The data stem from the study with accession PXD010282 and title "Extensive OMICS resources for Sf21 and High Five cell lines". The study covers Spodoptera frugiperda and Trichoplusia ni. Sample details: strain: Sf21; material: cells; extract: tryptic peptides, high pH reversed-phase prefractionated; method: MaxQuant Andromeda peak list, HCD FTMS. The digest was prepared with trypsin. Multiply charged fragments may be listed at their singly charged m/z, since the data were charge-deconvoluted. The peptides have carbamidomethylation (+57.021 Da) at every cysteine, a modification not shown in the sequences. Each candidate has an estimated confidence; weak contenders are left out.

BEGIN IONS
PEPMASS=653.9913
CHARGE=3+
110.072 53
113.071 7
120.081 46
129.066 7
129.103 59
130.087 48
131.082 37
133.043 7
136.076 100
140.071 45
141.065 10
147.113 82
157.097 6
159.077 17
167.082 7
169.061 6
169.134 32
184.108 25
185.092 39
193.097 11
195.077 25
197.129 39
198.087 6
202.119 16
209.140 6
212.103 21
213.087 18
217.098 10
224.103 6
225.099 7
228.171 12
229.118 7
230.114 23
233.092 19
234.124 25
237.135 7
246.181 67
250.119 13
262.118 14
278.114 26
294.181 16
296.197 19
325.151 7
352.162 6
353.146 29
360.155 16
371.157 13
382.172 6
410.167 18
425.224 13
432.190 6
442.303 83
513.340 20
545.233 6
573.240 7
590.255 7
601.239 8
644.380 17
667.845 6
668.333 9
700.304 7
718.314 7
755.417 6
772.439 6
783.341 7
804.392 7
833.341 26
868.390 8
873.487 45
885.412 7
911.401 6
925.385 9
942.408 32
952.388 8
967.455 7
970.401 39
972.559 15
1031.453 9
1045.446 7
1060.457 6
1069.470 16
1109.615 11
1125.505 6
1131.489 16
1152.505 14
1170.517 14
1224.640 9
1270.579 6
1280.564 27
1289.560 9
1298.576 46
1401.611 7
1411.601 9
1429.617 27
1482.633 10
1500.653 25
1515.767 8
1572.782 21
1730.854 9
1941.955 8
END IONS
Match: QTGTGYQDHVTQMAPVVK 99%
PTMs: none
Formula: C84H134N24O28S
Theoretical neutral mass: 1958.9520 Da
Precursor error: +0.0 ppm
Cleavages seen: 13 of 17
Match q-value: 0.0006
Precursor neutral mass: 1958.952 Da
Assignments: 147.113 [y1+], 246.181 [y2+], 442.303 [y4+], 513.340 [y5+], 644.380 [y6+], 772.439 [y7+], 873.487 [y8+], 972.559 [y9+], 1109.615 [y10+], 1224.640 [y11+], 1515.767 [y13+], 1572.782 [y14+], 1730.854 [y16+], 230.114 [b2+], 129.103 [y1-H2O+], 130.087 [y1-NH3+], 228.171 [y2-H2O+], 755.417 [y7-NH3+], 667.845 [y12-H2O++], 212.103 [b2-H2O+], 213.087 [b2-NH3+], 371.157 [b4-NH3+], 590.255 [b6-H2O+], 718.314 [b7-H2O+], 833.341 [b8-H2O+], 970.401 [b9-H2O+], 1069.470 [b10-H2O+], 1170.517 [b11-H2O+], 1298.576 [b12-H2O+], 1429.617 [b13-H2O+], 1500.653 [b14-H2O+], 202.119 [a2+], 131.082 [internal TG-CO], 141.065 [internal TG-H2O], 159.077 [internal TG], 169.134 [internal PV-CO], 197.129 [internal PV], 209.140 [internal HV-CO], 237.135 [internal HV], 296.197 [internal PVV], 352.162 [internal DHV], 432.190 [internal TQMA], 110.072 [imm H], 136.076 [imm Y]